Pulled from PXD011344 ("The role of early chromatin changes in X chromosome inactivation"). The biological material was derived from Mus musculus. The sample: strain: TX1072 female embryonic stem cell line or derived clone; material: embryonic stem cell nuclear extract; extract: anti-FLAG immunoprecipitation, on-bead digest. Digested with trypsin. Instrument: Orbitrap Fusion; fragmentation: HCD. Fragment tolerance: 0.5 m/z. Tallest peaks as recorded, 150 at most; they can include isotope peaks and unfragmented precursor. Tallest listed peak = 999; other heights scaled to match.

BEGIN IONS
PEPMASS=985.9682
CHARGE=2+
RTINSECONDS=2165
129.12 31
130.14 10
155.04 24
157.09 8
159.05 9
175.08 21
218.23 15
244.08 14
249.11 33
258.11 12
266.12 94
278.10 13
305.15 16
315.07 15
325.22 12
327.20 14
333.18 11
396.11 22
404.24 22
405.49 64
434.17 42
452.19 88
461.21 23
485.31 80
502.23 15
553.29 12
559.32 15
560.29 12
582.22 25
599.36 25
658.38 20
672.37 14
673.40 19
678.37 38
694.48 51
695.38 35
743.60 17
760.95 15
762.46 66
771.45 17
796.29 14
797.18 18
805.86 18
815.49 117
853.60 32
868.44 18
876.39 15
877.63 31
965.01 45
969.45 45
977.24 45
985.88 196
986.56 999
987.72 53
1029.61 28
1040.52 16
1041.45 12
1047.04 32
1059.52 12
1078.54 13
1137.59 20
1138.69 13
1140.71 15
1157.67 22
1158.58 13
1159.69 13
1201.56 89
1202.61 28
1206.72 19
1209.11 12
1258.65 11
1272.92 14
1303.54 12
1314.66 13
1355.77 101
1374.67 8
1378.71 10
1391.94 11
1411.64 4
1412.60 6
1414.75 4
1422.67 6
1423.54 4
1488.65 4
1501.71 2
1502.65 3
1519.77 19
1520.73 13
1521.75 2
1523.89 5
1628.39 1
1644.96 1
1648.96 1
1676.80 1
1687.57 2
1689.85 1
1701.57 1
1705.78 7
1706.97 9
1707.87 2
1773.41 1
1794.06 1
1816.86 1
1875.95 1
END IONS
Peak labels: y2 +AK (218.23), y3 +D (333.18), y4 +K (461.21), y6 +LV (673.40), y11 (1206.72), y13 +SE (1422.67), y14 +P (1519.77), y15 +W (1705.78), y15++ (853.60), b2 +HQ (266.12), b3 +W (452.19), b12 (1411.64), y1-H2O (129.12), y3-H2O (315.07), y7-NH3 (771.45), y10-H2O (1059.52), y14-H2O (1501.71), y14-NH3 (1502.65), y16-NH3 (1816.86), b2-NH3 (249.11), b3-H2O (434.17), b7-H2O (876.39), prec-H2O++ (977.24), Imm-W (159.05), y13 isotope (1423.54), y14 isotope (1520.73), y15 isotope (1706.97)
Sequence: HQWPSEEASMDLVKDAK (secure, 99%)
Monoisotopic mass: 1969.9204 Da
Explained intensity: 17%
Cleavages seen: 9 of 16
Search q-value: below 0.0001
Residues the ladder does not order: H1-Q2, S5-E6, E7-D11, A16-K17